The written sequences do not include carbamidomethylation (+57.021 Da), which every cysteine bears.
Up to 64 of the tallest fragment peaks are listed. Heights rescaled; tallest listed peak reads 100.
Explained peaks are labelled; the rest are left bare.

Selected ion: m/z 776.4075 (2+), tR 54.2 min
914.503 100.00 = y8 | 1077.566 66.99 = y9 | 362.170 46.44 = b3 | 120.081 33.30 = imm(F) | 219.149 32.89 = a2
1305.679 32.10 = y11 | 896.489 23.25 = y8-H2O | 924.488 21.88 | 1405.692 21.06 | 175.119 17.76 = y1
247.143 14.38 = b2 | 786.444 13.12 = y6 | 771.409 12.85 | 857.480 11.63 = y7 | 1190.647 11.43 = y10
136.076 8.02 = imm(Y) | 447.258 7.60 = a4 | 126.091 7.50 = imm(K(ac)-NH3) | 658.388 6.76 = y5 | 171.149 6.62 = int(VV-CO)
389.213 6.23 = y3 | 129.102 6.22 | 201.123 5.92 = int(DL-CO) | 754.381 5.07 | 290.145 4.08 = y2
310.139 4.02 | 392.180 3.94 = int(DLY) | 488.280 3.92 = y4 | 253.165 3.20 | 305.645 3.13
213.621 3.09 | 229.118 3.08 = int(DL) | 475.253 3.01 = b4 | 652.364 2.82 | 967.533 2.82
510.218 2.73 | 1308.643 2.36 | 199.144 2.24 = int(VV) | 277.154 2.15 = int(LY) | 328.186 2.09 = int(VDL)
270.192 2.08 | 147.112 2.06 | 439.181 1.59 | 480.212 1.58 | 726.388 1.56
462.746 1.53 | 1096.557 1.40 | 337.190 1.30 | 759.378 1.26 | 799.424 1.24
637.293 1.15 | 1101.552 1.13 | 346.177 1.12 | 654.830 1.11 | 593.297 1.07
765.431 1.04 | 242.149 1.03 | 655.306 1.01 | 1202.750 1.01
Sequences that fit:
- FVDLYGAQK[Acetyl]VVDR | 99%
Chemical formula: C71H110N18O21 | Calculated monoisotopic mass: 1550.8093 Da | Taxon: Mus musculus

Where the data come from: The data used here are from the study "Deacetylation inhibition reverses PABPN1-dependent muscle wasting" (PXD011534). Source species: Mus musculus. Recorded for this sample: genotype: PABPN1 knockdown (shRNA); extract: acetyl-lysine peptide enrichment. The proteins were cleaved with trypsin. Data were collected on Q Exactive.